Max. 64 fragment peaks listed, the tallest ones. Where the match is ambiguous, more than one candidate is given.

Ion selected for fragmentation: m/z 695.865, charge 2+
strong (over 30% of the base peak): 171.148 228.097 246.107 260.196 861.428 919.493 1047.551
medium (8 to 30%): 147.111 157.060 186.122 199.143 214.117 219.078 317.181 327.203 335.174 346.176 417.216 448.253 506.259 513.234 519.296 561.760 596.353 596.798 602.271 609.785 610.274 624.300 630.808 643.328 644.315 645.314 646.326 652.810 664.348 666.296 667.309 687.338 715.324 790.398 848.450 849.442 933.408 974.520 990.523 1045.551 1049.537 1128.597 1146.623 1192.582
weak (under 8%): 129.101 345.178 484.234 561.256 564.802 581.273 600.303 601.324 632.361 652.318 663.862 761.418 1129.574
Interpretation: VVM[+15.9949]ALAFHMDIK (99%)
Calculated mass: 1389.7149 Da
Neutral mass: 1389.715 Da
Ion assignments:
129.101  y(1)-H2O+
147.111  y(1)+
171.148  a(2)+
199.143  b(2)+
260.196  y(2)+
346.176  b(3)+
417.216  b(4)+
506.259  y(4)+
596.798  y(10)++
643.328  y(5)+
646.326  y(11)++
663.862  p-CH4SO++
687.338  p-NH3++
790.398  y(6)+
861.428  y(7)+
974.520  y(8)+
1045.551  y(9)+
1192.582  y(10)+

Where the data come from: Recorded for this sample: organism: Saccharomyces cerevisiae. Protein digestion was performed with trypsin. Which fragmentation method? HCD.